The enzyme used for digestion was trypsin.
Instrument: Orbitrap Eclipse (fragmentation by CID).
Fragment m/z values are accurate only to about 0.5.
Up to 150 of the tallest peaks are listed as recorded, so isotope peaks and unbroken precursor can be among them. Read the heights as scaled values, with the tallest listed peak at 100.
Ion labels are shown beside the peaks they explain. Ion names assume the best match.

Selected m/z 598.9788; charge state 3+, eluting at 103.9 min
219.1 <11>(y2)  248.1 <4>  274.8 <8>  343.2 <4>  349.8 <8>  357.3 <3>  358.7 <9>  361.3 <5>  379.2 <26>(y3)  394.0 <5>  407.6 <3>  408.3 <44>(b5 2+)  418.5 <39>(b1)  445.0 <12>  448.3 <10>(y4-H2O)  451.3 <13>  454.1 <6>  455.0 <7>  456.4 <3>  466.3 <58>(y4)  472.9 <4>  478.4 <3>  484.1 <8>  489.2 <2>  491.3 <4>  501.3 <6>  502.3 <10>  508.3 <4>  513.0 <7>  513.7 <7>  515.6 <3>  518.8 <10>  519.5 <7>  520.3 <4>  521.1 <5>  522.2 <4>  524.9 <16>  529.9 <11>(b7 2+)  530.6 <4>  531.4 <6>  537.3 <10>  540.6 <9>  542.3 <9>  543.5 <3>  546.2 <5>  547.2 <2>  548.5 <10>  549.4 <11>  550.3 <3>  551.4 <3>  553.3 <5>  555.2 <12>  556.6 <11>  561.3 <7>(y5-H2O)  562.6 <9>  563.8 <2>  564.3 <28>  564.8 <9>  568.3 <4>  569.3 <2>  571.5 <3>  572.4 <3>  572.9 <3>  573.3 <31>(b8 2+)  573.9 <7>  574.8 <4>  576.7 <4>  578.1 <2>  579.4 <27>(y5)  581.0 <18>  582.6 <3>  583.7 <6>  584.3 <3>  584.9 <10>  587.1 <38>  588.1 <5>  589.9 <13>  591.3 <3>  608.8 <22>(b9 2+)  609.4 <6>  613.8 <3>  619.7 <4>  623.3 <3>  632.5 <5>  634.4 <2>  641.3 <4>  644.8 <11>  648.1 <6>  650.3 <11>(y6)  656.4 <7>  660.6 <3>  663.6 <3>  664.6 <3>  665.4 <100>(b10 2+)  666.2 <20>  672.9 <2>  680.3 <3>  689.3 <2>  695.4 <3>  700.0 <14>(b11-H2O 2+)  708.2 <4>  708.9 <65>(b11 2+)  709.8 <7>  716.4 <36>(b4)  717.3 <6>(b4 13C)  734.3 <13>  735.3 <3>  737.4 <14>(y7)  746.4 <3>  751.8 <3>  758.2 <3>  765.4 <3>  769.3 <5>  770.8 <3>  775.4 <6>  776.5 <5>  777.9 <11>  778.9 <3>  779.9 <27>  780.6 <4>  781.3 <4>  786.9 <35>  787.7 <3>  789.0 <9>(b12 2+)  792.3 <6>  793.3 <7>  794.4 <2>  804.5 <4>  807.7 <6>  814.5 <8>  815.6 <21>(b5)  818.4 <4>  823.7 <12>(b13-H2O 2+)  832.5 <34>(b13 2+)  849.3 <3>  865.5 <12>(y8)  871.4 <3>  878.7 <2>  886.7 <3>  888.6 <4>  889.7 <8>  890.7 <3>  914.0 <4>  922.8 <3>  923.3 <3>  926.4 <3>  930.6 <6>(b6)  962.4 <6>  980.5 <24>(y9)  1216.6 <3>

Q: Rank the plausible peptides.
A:
1) (+304.21)-LPSNVDQSALSC(+57.02)SL (confident, 99%)

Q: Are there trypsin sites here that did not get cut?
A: No site was missed.

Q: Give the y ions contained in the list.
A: y2, y3, y4, y5, y6, y7, y8 and y9.

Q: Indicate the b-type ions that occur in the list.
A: b1, b4, b5, b6, b7, b8, b9, b10, b11, b12 and b13.

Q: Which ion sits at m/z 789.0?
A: You are looking at b12 2+ at m/z 789.0, which corresponds to the first 12 residues (LPSNVDQSALSC), charge 2+.